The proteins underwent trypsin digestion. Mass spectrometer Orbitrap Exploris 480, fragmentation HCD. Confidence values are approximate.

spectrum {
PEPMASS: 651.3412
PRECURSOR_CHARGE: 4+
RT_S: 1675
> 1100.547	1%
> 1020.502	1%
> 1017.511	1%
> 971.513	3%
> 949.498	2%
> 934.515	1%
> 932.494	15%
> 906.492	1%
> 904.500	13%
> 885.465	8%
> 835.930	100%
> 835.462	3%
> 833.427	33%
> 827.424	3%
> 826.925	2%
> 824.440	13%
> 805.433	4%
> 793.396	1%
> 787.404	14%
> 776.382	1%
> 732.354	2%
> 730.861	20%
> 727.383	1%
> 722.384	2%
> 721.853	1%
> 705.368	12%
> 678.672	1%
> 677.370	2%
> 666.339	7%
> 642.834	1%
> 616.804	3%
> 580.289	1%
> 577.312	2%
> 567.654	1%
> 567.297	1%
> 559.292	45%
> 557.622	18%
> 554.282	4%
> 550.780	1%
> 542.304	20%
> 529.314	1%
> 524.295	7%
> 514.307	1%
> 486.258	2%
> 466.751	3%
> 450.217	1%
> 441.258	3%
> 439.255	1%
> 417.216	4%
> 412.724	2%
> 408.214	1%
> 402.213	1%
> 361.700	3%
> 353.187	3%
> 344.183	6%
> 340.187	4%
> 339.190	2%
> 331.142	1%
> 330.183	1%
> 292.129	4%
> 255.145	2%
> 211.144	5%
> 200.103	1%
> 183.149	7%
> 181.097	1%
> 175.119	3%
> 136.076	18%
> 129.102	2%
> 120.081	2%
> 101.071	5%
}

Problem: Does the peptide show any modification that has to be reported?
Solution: No, none.

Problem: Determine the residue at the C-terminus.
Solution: Arginine, symbol R.

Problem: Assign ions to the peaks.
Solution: Q immonium = 101.071; b(2)-NH3²⁺ = 120.081; Y immonium = 136.076; y(1) = 175.119; internal-PL-CO = 183.149; internal-PL = 211.144; internal-YQ = 292.129; internal-PLE = 340.187; b(7)-H2O²⁺ = 344.183; b(7)²⁺ = 353.187; b(8)-H2O²⁺ = 408.214; b(8)²⁺ = 417.216; internal-VPLE = 439.255; b(5) = 441.258; b(9)²⁺ = 466.751; a(6) = 514.307; b(6)-H2O = 524.295; b(6) = 542.304; y(10)-NH3²⁺ = 550.780; internal-PLEVD = 554.282; y(15)³⁺ = 557.622; y(10)²⁺ = 559.292; y(5) = 577.312; y(11)²⁺ = 616.804; y(12)²⁺ = 666.339; a(7) = 677.370; b(7) = 705.368; y(13)-H2O²⁺ = 721.853; y(13)²⁺ = 730.861; y(14)²⁺ = 787.404; a(8) = 805.433; y(15)-H2O²⁺ = 826.925; y(15)-H2O²⁺ isotope = 827.424; b(8) = 833.427; y(15)²⁺ = 835.930; y(16)²⁺ = 885.465; a(9) = 904.500; b(9) = 932.494; y(10)-NH3 = 1100.547

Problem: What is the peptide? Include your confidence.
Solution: RVGGATYQVPLEVDPARSESLAMR
Chance of being right: 99%
Next best: nothing close